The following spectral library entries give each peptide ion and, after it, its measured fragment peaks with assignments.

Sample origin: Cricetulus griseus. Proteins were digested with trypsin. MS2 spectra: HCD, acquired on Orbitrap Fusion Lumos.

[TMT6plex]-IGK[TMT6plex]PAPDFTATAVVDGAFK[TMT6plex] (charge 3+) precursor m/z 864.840
120.081 87 immonium F
136.076 51
169.097 35 PA internal
173.092 38 TA internal
173.150 56
175.119 69
176.160 45
178.262 367
186.153 35
188.160 48
213.087 37 PD internal
226.119 59
230.170 999 cleaved tag
248.181 471
315.260 112 a1+
343.255 121 b1+
365.274 87
376.277 402 y1+
379.272 87 b3++
400.276 55 b2+
415.287 52 GK[TMT6plex] internal
417.302 39
449.318 155
463.315 205 b5++
523.345 228 y2+
544.366 43
568.855 43
569.356 817 b7++
594.382 83 y3+
600.408 44
602.418 40
628.892 68
642.890 203 b8++
651.403 542 y4+
671.403 63
679.416 99
684.409 81 b9-H2O++
693.414 292 b9++
707.422 37
714.935 60
719.927 40 b10-H2O++
720.429 57 b10-H2O++ iso1
728.932 327 b10++
729.538 67 a3+
757.447 92
757.534 184 b3+
765.458 62
766.430 397 y5+
768.497 45
770.451 302 b11-H2O++
779.456 220 b11++
792.962 54
795.457 37
805.969 151 b12-H2O++
814.975 103 b12++
815.476 117 b12++ iso1
897.627 48 a5+
925.624 99 b5+
964.567 119 y7+
980.576 60
1035.604 67 y8+
1136.652 59 y9+
1137.701 69 b7+
1207.693 42 y10+
Reliability: secure, 99%